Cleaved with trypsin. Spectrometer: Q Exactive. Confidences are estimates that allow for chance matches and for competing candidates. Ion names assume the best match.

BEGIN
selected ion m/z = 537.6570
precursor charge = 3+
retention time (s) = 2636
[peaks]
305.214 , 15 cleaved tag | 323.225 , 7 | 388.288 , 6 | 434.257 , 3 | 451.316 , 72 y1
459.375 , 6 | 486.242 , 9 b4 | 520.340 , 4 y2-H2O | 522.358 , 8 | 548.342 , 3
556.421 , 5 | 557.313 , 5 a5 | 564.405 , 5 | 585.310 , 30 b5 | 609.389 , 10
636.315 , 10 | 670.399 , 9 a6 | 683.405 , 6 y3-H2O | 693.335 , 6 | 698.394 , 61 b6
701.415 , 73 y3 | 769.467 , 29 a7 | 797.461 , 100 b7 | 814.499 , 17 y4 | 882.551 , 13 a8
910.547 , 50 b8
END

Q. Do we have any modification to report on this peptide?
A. Yes, it has a TMTpro tag on K11.

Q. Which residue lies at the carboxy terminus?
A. Lysine (K).

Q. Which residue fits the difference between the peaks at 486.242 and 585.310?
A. Delta = 99.068; match: valine (V) (residue mass 99.068).

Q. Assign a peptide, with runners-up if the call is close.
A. TRNNVLVLYSK[TMTpro], 99%

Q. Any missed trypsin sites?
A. missed=1; after R2.

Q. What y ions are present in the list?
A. y1, y3 and y4.

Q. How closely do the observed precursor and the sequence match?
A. With a calculated m/z of 537.6565, the error comes to +1.0 ppm.